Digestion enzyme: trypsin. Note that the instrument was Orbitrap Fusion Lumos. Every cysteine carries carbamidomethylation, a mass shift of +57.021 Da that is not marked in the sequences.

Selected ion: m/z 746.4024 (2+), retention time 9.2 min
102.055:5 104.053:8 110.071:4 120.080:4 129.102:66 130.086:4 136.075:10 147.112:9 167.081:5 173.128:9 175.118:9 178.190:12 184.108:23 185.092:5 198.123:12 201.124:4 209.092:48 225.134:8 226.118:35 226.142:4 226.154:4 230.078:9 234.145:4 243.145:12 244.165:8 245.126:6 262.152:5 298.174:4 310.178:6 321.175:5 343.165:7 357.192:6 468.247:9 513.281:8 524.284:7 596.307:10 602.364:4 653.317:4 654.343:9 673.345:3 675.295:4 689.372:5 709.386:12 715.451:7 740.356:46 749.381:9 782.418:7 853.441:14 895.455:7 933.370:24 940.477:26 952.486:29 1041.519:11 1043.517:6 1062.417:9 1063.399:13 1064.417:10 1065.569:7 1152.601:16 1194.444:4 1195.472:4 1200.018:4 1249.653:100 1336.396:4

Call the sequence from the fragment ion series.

The neutral mass of the precursor (m/z 746.4024, 2+) is 1490.790 Da.

y series from the C-terminal end, starting value H2O + H+ (19.018):
y1 147.112: +128.094 = K
y2 310.178: +163.066 = Y
y4 468.247: +158.069 = a gap that could be A + S, or G + T
y5 596.307: +128.060 = Q
y6 709.386: +113.079 = L/I
y7 895.455: +186.069 = W
y8 952.486: +57.031 = G
y9 1065.569: +113.083 = L/I
y10 1152.601: +87.032 = S
y11 1249.653: +97.052 = P
What is left from the last y ion to MH+: 242.14 = a gap that could be E + L/I, or K + N

Sequence with mass gaps: (242.14 Da)PSLGWLQ(158.069 Da)YK. Leu and Ile weigh the same, so both are written L.

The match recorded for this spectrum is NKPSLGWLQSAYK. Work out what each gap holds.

242.14: NK, 242.138 by calculation
158.069: SA, 158.069 by calculation
Peptide mass: 1490.788 Da (calculated).

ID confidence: 99%
Fragment annotation:
| m/z | ion |
|---|---|
| 129.102 | y1-H2O |
| 130.086 | y1-NH3 |
| 136.075 | Y immonium |
| 147.112 | y1 |
| 225.134 | b2-H2O |
| 226.118 | b2-NH3 |
| 243.145 | b2 |
| 298.174 | int PSL |
| 310.178 | y2 |
| 357.192 | int LGW |
| 468.247 | y4 |
| 524.284 | y9-H2O++ |
| 596.307 | y5 |
| 673.345 | b12++ |
| 689.372 | y12++ |
| 709.386 | y6 |
| 895.455 | y7 |
| 952.486 | y8 |
| 1065.569 | y9 |
| 1152.601 | y10 |
| 1249.653 | y11 |